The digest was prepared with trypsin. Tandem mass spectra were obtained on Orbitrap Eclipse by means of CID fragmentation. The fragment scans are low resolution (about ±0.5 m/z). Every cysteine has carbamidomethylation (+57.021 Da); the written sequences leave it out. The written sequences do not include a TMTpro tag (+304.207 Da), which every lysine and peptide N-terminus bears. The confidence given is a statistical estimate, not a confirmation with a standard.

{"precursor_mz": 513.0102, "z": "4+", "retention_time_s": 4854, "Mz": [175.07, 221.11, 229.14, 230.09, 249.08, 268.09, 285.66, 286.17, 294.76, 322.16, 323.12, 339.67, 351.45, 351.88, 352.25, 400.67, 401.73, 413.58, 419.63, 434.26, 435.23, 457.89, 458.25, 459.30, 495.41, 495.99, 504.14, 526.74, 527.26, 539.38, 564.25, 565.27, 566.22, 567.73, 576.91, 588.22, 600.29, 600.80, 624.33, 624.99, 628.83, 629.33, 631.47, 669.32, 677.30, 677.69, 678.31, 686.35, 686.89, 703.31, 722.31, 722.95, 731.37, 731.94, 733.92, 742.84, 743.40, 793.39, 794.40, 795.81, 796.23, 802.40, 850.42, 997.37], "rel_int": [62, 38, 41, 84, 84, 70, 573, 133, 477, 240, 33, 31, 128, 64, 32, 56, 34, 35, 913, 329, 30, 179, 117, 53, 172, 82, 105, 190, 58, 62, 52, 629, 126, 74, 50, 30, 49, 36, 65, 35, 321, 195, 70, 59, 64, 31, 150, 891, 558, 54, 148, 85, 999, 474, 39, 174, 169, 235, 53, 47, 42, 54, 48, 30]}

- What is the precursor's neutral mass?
  Neutral mass: 2048.012 Da; formula: (m/z − 1.00728) × 4.

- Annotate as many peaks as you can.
  175.07 → y1
230.09 → y3 2+
294.76 → y4 2+
322.16 → y2
351.45 → y8 3+
419.63 → y10 3+
434.26 → b1
435.23 → b1 13C
458.25 → y7 2+
526.74 → y8 2+
565.27 → b2
566.22 → b2 13C
567.73 → b7 2+
588.22 → y4
600.29 → y9 2+
624.33 → b8 2+
628.83 → y10 2+
678.31 → b3
686.35 → y11 2+
703.31 → y5
722.31 → b10-H2O 2+
731.37 → b10 2+
742.84 → y12 2+
793.39 → b4
794.40 → b4 13C
795.81 → b11 2+
802.40 → y6
850.42 → b5

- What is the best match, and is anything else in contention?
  {"EMLDGFHLVDEHFR": "confident, 99%"}

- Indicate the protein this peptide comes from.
  Glucose-6-phosphate isomerase (pgi, A0A291Q622), residues 296 to 309.